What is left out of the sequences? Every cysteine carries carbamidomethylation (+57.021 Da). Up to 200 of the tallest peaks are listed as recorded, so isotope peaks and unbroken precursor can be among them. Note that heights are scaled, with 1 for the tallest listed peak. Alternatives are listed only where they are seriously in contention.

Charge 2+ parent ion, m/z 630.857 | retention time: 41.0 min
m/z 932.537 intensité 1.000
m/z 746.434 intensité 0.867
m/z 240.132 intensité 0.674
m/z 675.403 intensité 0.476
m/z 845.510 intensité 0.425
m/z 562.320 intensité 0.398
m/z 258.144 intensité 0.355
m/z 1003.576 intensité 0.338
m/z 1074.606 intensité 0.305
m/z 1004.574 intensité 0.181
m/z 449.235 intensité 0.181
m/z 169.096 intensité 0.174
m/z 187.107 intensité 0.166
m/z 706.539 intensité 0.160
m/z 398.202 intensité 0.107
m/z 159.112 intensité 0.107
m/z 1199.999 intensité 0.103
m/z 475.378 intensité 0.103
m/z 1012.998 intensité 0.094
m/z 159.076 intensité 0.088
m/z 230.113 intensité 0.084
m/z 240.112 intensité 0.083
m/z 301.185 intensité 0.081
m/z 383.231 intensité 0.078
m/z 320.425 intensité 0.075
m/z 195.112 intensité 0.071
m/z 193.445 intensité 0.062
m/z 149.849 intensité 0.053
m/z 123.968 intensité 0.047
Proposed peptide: VSAASVALLNTSK (0.99)
Monoisotopic mass: 1259.7085 Da
Explained intensity: 85%
Bonds covered: 8 of 12
Source protein: Enhancer of polycomb homolog 2 (EPC2, Q52LR7)
Residues: 557-569
Taxon: Homo sapiens
Order not shown by the fragments: V1-S2, N10-K13
Matched peaks: internal SA (159.076) | a2 (159.112) | b2-H2O (169.096) | b2 (187.107) | internal SAA (230.113) | b3-H2O (240.132) | b3 (258.144) | b5-H2O (398.202) | y4 (449.235) | y5 (562.320) | y6 (675.403) | y7 (746.434) | y8 (845.510) | y9 (932.537) | y10 (1003.576) | y10 13C (1004.574) | y11 (1074.606)

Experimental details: organism=Homo sapiens. enzyme=trypsin. MS2 fragmentation method: HCD.